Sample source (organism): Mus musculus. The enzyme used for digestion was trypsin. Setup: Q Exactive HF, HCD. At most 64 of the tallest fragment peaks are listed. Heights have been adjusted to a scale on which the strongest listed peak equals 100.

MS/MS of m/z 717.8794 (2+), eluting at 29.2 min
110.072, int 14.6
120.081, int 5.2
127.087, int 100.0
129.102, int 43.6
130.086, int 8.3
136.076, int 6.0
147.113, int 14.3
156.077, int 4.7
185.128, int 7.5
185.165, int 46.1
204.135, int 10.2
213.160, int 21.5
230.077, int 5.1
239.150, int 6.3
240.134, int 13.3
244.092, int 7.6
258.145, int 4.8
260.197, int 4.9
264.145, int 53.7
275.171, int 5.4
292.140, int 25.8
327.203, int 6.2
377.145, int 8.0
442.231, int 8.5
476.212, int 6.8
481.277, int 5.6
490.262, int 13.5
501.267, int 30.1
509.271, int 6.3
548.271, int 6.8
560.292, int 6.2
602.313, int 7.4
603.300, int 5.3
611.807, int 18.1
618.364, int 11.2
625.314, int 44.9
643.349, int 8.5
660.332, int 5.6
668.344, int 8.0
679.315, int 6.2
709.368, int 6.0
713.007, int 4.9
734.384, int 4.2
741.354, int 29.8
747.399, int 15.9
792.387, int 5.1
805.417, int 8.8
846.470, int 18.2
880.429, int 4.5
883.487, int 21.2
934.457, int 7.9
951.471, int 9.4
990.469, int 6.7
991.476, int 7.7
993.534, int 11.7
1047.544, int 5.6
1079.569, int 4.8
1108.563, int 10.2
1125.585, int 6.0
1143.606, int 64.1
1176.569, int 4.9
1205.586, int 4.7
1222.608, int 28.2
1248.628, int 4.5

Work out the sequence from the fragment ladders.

With m/z 717.8794 and charge 2+, the precursor has a neutral mass of 1433.744 Da.

In the y series, reading runs from the C-terminus and begins at water plus a proton (19.018):
y1 147.113: +128.095 = K
y2 204.135: +57.022 = G
y ion 490.262: +286.127 = an unresolved gap
y ion 618.364: +128.102 = K
y ion 747.399: +129.035 = E
y ion 846.470: +99.071 = V
y ion 993.534: +147.064 = F
y ion 1108.563: +115.029 = D
y ion 1222.608: +114.045 = N
From: last y ion; to: whole peptide (MH+); difference: 212.14 = a gap (could be L/I + V, in either order)

Take a proton (1.007) as the start and read the b series from the N-terminus:
b2 213.160: +212.153 = a gap (could be L/I + V, in either order)
b3 327.203: +114.043 = N
b4 442.231: +115.028 = D

So far the sequence reads {212.153}NDFVEK{286.127}GK, with masses in place of the unread parts.

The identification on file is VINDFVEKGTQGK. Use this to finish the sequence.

212.153 = VI (calculated 212.152)
286.127 = GTQ (calculated 286.128)
Calculated mass 1433.751 Da; observed 1433.744 Da.

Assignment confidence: 0.90
Peak identities:
185.165  a2
129.102  y1-H2O
1222.608  y11
213.160  b2
846.470  y8
611.807  y11 2+
747.399  y7
147.113  y1
490.262  y5
993.534  y9
618.364  y6
204.135  y2
1108.563  y10
442.231  b4
130.086  y1-NH3
377.145  internal NDF
668.344  y12 2+
476.212  internal NDFV
327.203  b3
709.368  precursor-NH3 2+
603.300  y11-NH3 2+
120.081  immonium F
1205.586  y11-NH3